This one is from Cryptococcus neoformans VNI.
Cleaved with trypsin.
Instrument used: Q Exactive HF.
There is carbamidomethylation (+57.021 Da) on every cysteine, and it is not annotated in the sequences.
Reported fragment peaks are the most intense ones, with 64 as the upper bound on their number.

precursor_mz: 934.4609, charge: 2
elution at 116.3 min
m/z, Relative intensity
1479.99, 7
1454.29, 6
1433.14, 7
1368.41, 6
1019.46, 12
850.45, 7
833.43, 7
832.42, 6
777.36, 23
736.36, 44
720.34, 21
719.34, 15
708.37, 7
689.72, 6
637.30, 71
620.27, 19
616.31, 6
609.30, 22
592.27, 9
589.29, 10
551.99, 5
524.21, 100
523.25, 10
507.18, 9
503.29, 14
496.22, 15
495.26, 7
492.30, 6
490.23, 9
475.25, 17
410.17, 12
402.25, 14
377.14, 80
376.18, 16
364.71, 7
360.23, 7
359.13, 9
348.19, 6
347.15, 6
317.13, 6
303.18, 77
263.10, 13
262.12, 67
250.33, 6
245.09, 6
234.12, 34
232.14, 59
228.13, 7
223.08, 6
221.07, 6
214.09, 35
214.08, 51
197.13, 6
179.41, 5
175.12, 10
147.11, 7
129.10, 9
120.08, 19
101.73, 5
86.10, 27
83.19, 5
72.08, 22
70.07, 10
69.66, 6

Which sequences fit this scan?
NFDFIVLGGGAGGCTVAGR [confident]

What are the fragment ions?
175.12 y1
232.14 y2
303.18 y3
402.25 y4
503.29 y5
720.34 y7
777.36 y8
1019.46 y12
616.31 y14^2
262.12 b2
377.14 b3
524.21 b4
637.30 b5
736.36 b6
245.09 b2-NH3
359.13 b3-H2O
507.18 b4-NH3
620.27 b5-NH3
719.34 b6-NH3
832.42 b7-NH3
234.12 a2
496.22 a4
609.30 a5
708.37 a6
228.13 int. LGG
263.10 int. FD
360.23 int. FIV
376.18 int. DFI
410.17 int. FDF
475.25 int. DFIV
523.25 int. FDFI
72.08 imm V
86.10 imm L/I
120.08 imm F